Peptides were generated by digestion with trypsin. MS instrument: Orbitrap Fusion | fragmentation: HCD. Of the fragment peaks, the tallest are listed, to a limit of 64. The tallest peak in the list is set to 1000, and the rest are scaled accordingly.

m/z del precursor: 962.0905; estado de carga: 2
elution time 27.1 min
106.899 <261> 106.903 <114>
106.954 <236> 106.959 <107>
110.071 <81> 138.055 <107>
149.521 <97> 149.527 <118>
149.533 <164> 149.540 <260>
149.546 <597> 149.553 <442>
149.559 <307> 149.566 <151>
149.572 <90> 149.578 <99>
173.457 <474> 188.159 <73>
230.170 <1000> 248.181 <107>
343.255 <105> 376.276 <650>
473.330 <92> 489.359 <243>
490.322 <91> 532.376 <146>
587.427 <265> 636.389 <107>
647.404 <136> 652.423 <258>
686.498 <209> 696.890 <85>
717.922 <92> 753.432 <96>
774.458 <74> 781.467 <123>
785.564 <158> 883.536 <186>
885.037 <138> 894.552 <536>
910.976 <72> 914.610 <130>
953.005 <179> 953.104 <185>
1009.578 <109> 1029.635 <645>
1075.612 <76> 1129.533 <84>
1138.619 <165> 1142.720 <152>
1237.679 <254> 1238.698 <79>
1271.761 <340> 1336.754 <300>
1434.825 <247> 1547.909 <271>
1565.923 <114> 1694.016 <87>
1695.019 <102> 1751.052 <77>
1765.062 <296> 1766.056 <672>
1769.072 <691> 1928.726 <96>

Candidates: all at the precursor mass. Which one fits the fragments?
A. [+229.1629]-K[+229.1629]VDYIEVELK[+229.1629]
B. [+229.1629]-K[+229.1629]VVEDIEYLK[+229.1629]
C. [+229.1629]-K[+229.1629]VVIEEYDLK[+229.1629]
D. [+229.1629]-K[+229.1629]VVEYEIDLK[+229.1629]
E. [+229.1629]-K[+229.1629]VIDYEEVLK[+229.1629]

It's B: [+229.1629]-K[+229.1629]VVEDIEYLK[+229.1629].

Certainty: 99%
Peak assignments: 230.170 cleaved tag, 376.276 y1, 1029.635 b5, 894.552 y5, 1271.761 b7, 1336.754 y9, 1547.909 b9, 587.427 b1, 652.423 y3, 1237.679 y8, 1434.825 b8, 489.359 y2, 686.498 b2, 1138.619 y7, 785.564 b3, 1142.720 b6, 914.610 b4, 781.467 y4, 1009.578 y6, 636.389 b7 2+, 717.922 b8 2+, 774.458 b9 2+